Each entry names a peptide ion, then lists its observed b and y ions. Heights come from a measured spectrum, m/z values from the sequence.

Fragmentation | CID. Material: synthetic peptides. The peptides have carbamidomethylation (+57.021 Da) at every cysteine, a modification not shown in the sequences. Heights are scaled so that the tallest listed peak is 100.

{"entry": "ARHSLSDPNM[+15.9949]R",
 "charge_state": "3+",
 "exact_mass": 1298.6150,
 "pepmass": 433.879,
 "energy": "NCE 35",
 "productMz": [935.425, 848.393, 767.379, 735.309, 652.353, 648.277, 565.320, 563.259, 533.250, 468.216, 452.236, 436.197, 424.700, 384.193, 368.158, 365.204, 326.680, 324.642, 322.154, 283.164, 267.129, 228.146, 226.622, 218.602, 183.106, 175.119],
 "relInt": [1, 1, 11, 22, 4, 8, 12, 2, 57, 2, 11, 1, 45, 100, 9, 3, 14, 7, 2, 12, 31, 1, 3, 1, 1, 4],
 "assignment": ["y8", "y7", "b7", "y6", "b6", "y5", "b5", "b10++", "y4", "y8++", "b4", "y3", "y7++", "b7++", "y6++", "b3", "b6++", "y5++", "y2", "b5++", "y4++", "b2", "b4++", "y3++", "b3++", "y1"]}

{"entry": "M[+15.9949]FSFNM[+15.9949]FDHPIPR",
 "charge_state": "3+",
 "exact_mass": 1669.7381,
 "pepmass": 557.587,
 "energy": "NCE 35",
 "productMz": [1189.444, 1052.385, 1028.498, 937.358, 881.463, 790.290, 762.359, 748.820, 734.394, 700.294, 688.824, 645.308, 643.254, 619.367, 595.226, 571.774, 529.212, 514.753, 482.309, 441.235, 385.256, 382.143, 367.701, 310.187, 295.111, 272.172, 241.658, 175.119],
 "relInt": [1, 1, 1, 1, 1, 1, 14, 1, 1, 1, 100, 37, 1, 3, 2, 13, 5, 12, 8, 6, 1, 4, 2, 4, 13, 3, 1, 1],
 "assignment": ["b9", "b8", "y8", "b7", "y7", "b6", "y12++", "b12++", "y6", "b11++", "y11++", "y10++", "b5", "y5", "b9++", "y9++", "b4", "y8++", "y4", "y7++", "y3", "b3", "y6++", "y5++", "b2", "y2", "y4++", "y1"]}

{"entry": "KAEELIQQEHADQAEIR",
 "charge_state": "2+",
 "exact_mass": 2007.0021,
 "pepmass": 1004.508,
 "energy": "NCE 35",
 "productMz": [1833.898, 1808.877, 1720.814, 1679.835, 1591.771, 1550.792, 1520.734, 1437.708, 1392.675, 1324.624, 1277.648, 1206.611, 1196.565, 1069.552, 1068.507, 940.510, 940.461, 939.464, 917.453, 904.942, 860.910, 840.421, 812.451, 802.405, 796.389, 775.900, 731.368, 719.358, 684.393, 639.328, 616.341, 571.309, 535.280, 488.283, 470.759, 470.236, 458.225, 417.246, 329.182, 288.203],
 "relInt": [14, 2, 26, 6, 10, 20, 12, 47, 94, 80, 34, 34, 57, 53, 61, 97, 97, 100, 5, 24, 3, 14, 23, 59, 3, 6, 41, 4, 34, 4, 96, 16, 1, 11, 1, 1, 5, 8, 2, 9],
 "assignment": ["b16", "y15", "b15", "y14", "b14", "y13", "b13", "y12", "b12", "y11", "b11", "b10", "y10", "b9", "y9", "b8", "y16++", "y8", "b16++", "y15++", "b15++", "y14++", "b7", "y7", "b14++", "y13++", "y6", "y12++", "b6", "b11++", "y5", "b5", "b9++", "y4", "b8++", "y8++", "b4", "y3", "b3", "y2"]}

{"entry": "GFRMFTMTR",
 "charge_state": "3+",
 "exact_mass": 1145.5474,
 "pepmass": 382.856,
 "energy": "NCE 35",
 "productMz": [786.364, 740.355, 655.323, 639.307, 545.270, 508.255, 492.239, 486.725, 471.736, 436.201, 407.207, 393.685, 370.681, 361.198, 328.165, 320.157, 276.167, 254.631, 246.623, 205.097, 204.107, 181.103, 175.119, 138.587],
 "relInt": [1, 7, 4, 16, 2, 55, 7, 4, 25, 16, 71, 3, 100, 28, 5, 44, 39, 32, 2, 9, 9, 2, 6, 1],
 "assignment": ["y6", "b6", "y5", "b5", "y8++", "y4", "b4", "b8++", "y7++", "b7++", "y3", "y6++", "b6++", "b3", "y5++", "b5++", "y2", "y4++", "b4++", "b2", "y3++", "b3++", "y1", "y2++"]}

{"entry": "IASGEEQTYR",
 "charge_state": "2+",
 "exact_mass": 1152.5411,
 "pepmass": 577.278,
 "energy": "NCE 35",
 "productMz": [1040.464, 979.437, 969.427, 882.395, 825.374, 816.373, 715.326, 696.331, 587.267, 567.289, 520.736, 485.217, 458.225, 441.701, 439.230, 413.190, 348.669, 338.182, 329.182, 272.160, 185.128, 175.119],
 "relInt": [9, 6, 94, 23, 10, 5, 7, 33, 3, 18, 18, 100, 8, 1, 16, 2, 1, 13, 2, 8, 13, 2],
 "assignment": ["y9", "b9", "y8", "y7", "y6", "b8", "b7", "y5", "b6", "y4", "y9++", "y8++", "b5", "y7++", "y3", "y6++", "y5++", "y2", "b4", "b3", "b2", "y1"]}